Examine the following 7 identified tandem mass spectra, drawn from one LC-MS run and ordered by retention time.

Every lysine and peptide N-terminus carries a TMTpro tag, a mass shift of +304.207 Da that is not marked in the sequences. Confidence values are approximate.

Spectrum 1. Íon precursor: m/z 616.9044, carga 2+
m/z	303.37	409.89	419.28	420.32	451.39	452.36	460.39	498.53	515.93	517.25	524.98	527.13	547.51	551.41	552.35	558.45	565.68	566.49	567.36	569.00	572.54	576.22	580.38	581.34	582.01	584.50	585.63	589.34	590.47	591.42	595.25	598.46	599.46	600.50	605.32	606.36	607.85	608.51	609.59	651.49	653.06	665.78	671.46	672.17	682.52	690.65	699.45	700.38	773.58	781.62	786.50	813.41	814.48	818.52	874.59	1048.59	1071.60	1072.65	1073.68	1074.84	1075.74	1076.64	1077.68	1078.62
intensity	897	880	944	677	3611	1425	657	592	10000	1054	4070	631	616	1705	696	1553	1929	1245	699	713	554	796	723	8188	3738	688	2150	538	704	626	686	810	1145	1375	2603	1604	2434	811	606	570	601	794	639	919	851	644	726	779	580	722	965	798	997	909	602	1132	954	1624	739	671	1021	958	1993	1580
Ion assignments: 585.63 is y(5); 682.52 is y(6) +P; 781.62 is y(7) +V; 551.41 is b(2) +FV; 874.59 is b(5) +PLI; 607.85 is parent-18(2+); 552.35 is b(2) isotope
Candidate sequences:
1. FVPLILAR (90%)
Intensity explained: 10%
Backbone bonds with an ion: 4 of 7
Protein match: E3 ubiquitin-protein ligase UBR4 (UBR4, Q5T4S7)

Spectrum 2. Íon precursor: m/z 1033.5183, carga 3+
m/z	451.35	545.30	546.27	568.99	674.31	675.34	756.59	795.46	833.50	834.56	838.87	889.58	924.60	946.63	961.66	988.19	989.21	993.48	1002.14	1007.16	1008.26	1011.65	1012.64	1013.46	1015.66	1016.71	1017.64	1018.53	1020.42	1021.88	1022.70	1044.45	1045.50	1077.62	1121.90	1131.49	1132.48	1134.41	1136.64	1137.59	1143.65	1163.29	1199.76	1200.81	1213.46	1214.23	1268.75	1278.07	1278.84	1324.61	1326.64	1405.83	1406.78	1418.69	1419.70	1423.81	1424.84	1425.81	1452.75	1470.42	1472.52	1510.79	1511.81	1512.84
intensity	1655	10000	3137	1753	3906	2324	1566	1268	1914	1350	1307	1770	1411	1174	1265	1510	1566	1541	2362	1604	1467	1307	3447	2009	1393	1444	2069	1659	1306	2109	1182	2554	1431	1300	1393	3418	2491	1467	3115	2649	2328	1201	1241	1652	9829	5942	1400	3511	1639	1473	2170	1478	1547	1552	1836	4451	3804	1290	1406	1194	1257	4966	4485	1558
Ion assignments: 545.30 is y(5); 674.31 is y(6) +E; 451.35 is y(8)(2+) +QV; 924.60 is b(5); 1136.64 is b(7) +LV; 1423.81 is b(10) +SSL; 1510.79 is b(11) +S; 1012.64 is b(16)(2+); 1213.46 is b(20)(2+); 1278.07 is b(21)(2+) +E; 1326.64 is b(22)(2+) +P; 1405.83 is b(10)-18; 1406.78 is b(10)-17; 838.87 is y(16)(2+) or b(13)-18(2+); 546.27 is y(5) isotope; 1137.59 is b(7) isotope; 1424.84 is b(10) isotope; 1511.81 is b(11) isotope
Candidate sequences:
1. QNYVDLVSSLSPSLESSSQVEPGTDR (90%)
Intensity explained: 46%
Backbone bonds with an ion: 9 of 25
Protein match: Enoyl-CoA delta isomerase 2 (ECI2, O75521)

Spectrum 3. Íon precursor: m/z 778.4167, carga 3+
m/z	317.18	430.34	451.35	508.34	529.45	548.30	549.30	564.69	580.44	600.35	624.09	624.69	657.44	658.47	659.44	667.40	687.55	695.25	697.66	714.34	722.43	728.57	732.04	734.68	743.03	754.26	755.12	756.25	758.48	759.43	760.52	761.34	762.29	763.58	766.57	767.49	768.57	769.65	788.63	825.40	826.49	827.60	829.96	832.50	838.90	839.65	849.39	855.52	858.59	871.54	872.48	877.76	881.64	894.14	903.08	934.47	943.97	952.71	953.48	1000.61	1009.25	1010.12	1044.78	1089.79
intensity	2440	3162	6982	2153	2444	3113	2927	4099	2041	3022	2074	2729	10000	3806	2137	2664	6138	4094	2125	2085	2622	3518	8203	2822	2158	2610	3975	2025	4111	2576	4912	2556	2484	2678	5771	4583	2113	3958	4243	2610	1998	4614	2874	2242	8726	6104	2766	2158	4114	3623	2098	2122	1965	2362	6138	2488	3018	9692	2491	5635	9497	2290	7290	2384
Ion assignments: 317.18 is y(3) +AAR; 430.34 is y(4) +L; 529.45 is y(5) +V; 600.35 is y(6) +A; 657.44 is y(7) +G; 758.48 is y(8) +T; 871.54 is y(9) +L; 832.50 is b(4); 732.04 is b(11)(2+); 788.63 is b(12)(2+) +L; 838.90 is b(13)(2+) +T; 903.08 is b(15)(2+) +GA; 952.71 is b(16)(2+) +V; 1009.25 is b(17)(2+) +L; 1044.78 is b(18)(2+) +A; 687.55 is b(10)-18(2+); 829.96 is b(13)-18(2+); 858.59 is b(14)-18(2+); 894.14 is b(15)-18(2+); 658.47 is y(7) isotope; 759.43 is y(8) isotope; 872.48 is y(9) isotope
Candidate sequences:
1. EDPWNSITSGALTGAVLAAR (90%)
Intensity explained: 45%
Backbone bonds with an ion: 9 of 19
Protein match: Mitochondrial import inner membrane translocase subunit Tim17-B (TIMM17B, O60830)

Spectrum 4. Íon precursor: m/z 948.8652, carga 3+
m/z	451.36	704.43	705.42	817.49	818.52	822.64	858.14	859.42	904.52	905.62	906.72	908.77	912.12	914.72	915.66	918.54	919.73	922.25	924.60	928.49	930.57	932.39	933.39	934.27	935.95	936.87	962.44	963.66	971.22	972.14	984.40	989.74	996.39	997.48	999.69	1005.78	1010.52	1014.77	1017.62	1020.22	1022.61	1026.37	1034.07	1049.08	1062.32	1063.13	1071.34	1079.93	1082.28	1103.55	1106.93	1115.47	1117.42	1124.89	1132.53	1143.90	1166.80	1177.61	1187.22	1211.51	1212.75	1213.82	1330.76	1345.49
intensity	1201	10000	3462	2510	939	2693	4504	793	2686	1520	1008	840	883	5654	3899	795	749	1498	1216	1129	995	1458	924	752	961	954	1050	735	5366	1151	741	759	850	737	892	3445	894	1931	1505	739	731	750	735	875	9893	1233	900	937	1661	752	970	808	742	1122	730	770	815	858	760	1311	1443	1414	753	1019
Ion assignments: 704.43 is y(6); 817.49 is y(7) +I; 904.52 is y(8) +S; 859.42 is b(6); 1330.76 is b(11); 822.64 is b(14)(2+) +NQA; 858.14 is b(15)(2+) +A; 971.22 is b(17)(2+) +LL; 1014.77 is b(18)(2+) +S; 1071.34 is b(19)(2+) +I; 928.49 is b(7)-18; 1005.78 is b(18)-18(2+); 1062.32 is b(19)-18(2+); 1212.75 is b(22)-18(2+); 918.54 is a(7); 914.72 is y(17)(2+) or b(16)(2+); 999.69 is b(8)-18 or y(9)-18; 1017.62 is y(9) or b(8); 818.52 is y(7) isotope; 905.62 is y(8) isotope
Candidate sequences:
1. SLSLGPSAAEINQAALLSIPGFVER (90%)
Intensity explained: 56%
Backbone bonds with an ion: 7 of 24
Protein match: Short transient receptor potential channel 4-associated protein (TRPC4AP, Q8TEL6)

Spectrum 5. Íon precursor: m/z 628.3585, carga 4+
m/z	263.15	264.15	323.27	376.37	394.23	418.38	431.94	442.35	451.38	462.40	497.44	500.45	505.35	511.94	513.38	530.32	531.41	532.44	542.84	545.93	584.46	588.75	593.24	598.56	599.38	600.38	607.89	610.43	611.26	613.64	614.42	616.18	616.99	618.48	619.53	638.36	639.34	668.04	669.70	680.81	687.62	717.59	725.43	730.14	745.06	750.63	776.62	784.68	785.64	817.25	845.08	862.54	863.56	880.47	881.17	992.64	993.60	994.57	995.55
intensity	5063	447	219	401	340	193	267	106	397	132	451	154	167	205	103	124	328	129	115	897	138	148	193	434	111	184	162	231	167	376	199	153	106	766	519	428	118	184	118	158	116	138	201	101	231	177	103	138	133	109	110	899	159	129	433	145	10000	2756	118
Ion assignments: 451.38 is y(1) +K; 376.37 is y(3)(2+) +HY; 745.06 is y(10)(2+)
Candidate sequences:
1. TSPDAFVQLALQLAHYK (90%)
Intensity explained: 3%
Backbone bonds with an ion: 3 of 16
Protein match: Carnitine O-palmitoyltransferase 1, liver isoform (CPT1A, P50416)

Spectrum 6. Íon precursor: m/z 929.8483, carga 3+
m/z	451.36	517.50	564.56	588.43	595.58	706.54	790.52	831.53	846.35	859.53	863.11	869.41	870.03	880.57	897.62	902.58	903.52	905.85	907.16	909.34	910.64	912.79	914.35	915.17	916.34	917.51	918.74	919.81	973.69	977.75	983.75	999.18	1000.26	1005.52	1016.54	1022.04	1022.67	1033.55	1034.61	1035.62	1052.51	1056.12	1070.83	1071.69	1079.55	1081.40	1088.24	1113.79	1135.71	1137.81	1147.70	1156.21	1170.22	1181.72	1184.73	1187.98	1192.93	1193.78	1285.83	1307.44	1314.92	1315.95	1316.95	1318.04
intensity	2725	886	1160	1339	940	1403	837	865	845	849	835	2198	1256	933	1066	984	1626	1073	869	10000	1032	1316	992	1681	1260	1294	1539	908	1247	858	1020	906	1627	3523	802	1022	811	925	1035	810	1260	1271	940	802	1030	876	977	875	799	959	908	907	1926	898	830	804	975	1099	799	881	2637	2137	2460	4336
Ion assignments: 451.36 is y(1) +K; 588.43 is y(2) +H; 790.52 is y(4) +MA; 1033.55 is y(6) +NE; 1079.55 is y(16)(2+); 1192.93 is y(18)(2+) +LL; 973.69 is b(6); 1016.54 is y(6)-17; 517.50 is b(2) or y(6)(2+)
Candidate sequences:
1. VLLQNTSFFSSLLNEMAHK (90%)
Intensity explained: 12%
Backbone bonds with an ion: 7 of 18
Protein match: Importin-11 (IPO11, Q9UI26)

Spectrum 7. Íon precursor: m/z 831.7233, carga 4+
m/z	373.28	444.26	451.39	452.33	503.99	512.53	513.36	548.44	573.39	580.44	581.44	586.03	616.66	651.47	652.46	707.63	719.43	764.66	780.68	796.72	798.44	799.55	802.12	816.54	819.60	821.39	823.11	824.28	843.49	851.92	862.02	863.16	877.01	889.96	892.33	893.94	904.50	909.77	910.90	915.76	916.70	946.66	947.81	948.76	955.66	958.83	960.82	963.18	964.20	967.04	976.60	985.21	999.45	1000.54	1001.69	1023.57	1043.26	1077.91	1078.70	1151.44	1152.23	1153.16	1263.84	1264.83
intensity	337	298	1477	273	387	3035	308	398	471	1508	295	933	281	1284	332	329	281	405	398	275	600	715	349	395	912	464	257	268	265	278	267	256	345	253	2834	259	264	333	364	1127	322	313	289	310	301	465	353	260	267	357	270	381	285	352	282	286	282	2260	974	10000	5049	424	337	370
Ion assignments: 451.39 is y(1) +K; 651.47 is y(3) +AE; 798.44 is y(4) +F; 1023.57 is y(6) +PQ; 512.53 is y(6)(2+); 586.03 is y(7)(2+) +F; 915.76 is y(21)(3+); 976.60 is b(15)(2+); 1077.91 is b(17)(2+) +MA; 1151.44 is b(18)(2+) +F; 580.44 is y(2) or b(3); 452.33 is y(1) isotope; 652.46 is y(3) isotope
Candidate sequences:
1. TSSSIPPIILLQFLHMAFPQFAEK (90%)
Intensity explained: 48%
Backbone bonds with an ion: 7 of 23
Protein match: Ubiquitin carboxyl-terminal hydrolase 14 (USP14, P54578)

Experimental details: The biological source of the sample is Homo sapiens. Sample conditions: strain: HEK293T; material: cultured cells; extract: AHA-labelled newly synthesized proteins, streptavidin enrichment. The peptides come from proteins digested with trypsin. Measured on Orbitrap Fusion Lumos (CID). Fragment m/z values are accurate only to about 0.5.